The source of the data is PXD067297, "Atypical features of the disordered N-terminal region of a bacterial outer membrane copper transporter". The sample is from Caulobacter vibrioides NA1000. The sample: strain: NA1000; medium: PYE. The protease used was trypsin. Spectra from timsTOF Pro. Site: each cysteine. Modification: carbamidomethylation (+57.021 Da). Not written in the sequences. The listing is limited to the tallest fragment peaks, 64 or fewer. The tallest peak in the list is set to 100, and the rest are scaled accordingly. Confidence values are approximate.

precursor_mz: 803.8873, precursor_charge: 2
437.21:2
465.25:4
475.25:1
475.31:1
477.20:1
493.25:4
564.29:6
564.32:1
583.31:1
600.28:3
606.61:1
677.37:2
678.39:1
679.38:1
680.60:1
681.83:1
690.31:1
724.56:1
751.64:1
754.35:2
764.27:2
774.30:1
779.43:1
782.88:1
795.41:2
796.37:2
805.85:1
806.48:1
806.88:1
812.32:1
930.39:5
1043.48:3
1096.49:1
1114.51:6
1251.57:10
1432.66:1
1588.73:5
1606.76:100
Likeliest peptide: VGAQHALTNDYFDR - high
Modifications: none | Theoretical neutral mass: 1605.7536 Da | Mass error: +4.0 ppm | Share of listed intensity explained: 83% | Bond coverage: 9 of 13 | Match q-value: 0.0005 | Protein: Putative pyruvate, phosphate dikinase regulatory protein (CC_0001, Q9AC59) | Position in protein: 148-161 | Order not fixed by the main ion series: G2-A3, T8-D10, F12-D13
What each peak is:
437.21:2 <y3>
465.25:4 <a5>
475.25:1 <b5-H2O>
475.31:1 <?>
477.20:1 <?>
493.25:4 <b5>
564.29:6 <b6>
564.32:1 <?>
583.31:1 <?>
600.28:3 <y4>
606.61:1 <?>
677.37:2 <b7>
678.39:1 <?>
679.38:1 <?>
680.60:1 <?>
681.83:1 <?>
690.31:1 <y11 2+>
724.56:1 <?>
751.64:1 <?>
754.35:2 <y13 2+>
764.27:2 <?>
774.30:1 <?>
779.43:1 <?>
782.88:1 <?>
795.41:2 <?>
796.37:2 <?>
805.85:1 <?>
806.48:1 <?>
806.88:1 <?>
812.32:1 <y6-NH3>
930.39:5 <y7>
1043.48:3 <y8>
1096.49:1 <y9-H2O>
1114.51:6 <y9>
1251.57:10 <y10>
1432.66:1 <b13>
1588.73:5 <?>
1606.76:100 <precursor>